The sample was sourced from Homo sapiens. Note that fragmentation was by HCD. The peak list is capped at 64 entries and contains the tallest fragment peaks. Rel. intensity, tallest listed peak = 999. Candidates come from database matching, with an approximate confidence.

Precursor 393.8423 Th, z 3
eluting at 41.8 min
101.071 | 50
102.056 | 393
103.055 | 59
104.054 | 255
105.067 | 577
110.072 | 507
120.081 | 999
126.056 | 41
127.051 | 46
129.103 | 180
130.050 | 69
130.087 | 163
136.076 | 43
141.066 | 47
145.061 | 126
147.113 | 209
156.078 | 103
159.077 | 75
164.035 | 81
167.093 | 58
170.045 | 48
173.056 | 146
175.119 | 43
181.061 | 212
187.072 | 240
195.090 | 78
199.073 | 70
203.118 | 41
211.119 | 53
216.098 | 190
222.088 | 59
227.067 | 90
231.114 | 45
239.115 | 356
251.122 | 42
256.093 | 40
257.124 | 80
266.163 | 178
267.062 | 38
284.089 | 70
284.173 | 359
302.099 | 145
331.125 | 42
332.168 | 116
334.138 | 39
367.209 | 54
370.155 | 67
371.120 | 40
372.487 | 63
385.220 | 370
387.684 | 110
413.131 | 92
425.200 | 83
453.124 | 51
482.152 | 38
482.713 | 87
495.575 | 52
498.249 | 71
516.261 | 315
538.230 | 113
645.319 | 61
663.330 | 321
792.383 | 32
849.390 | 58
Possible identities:
1. SQN(+0.98)GEFMTHK (confidence 99%)
PTMs: deamidation on N3; Elemental formula: C49H74N14O18S; Cleavages seen: 7 of 9; Order not fixed by the main ion series: S1-Q2, G4-E5
Marked peaks: Imm-Q 101.071; Imm-E 102.056; Imm-M 104.054; Imm-H 110.072; Imm-F 120.081; y1-18 129.103; y1-17 130.087; internal-N(+0.98)G-28 145.061; y1 147.113; internal-GE-28 159.077; internal-N(+0.98)G 173.056; internal-GE 187.072; b2-17 199.073; internal-TH-28 211.119; b2 216.098; internal-TH 239.115; y2-18 266.163; internal-N(+0.98)GE-18 284.089; y2 284.173; internal-N(+0.98)GE 302.099; b3 331.125; y5^2 332.168; internal-GEF 334.138; y3-18 367.209; internal-MTH 370.155; b4-17 371.120; y3 385.220; y6-18^2 387.684; y7^2 425.200; y8^2 482.713; y4-18 498.249; y4 516.261; y9-17^2 538.230; y5-18 645.319; y5 663.330; y7 849.390